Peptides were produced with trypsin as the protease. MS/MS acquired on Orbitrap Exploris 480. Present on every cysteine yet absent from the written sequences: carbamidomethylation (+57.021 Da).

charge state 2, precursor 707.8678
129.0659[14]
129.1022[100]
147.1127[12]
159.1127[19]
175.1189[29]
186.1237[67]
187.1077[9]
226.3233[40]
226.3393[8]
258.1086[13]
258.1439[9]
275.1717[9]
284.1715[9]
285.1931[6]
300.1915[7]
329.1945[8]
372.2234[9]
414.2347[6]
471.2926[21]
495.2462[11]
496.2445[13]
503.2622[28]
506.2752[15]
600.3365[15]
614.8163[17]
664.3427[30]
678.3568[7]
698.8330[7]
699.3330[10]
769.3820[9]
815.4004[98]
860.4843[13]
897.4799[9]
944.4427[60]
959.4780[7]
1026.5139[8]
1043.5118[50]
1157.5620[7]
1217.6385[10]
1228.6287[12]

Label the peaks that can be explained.
159.1127 a2 | 175.1189 y1 | 186.1237 GK internal | 187.1077 b2 | 285.1931 VGK internal | 329.1945 y3 | 372.2234 b4 | 414.2347 GKVE internal | 471.2926 b5 | 600.3365 b6 | 614.8163 y12++ | 815.4004 y8 | 944.4427 y9 | 1043.5118 y10 | 1228.6287 y12

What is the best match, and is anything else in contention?
SVGKVEPSSQSPGR
Estimated probability: 0.99

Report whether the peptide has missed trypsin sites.
1 found, after K4.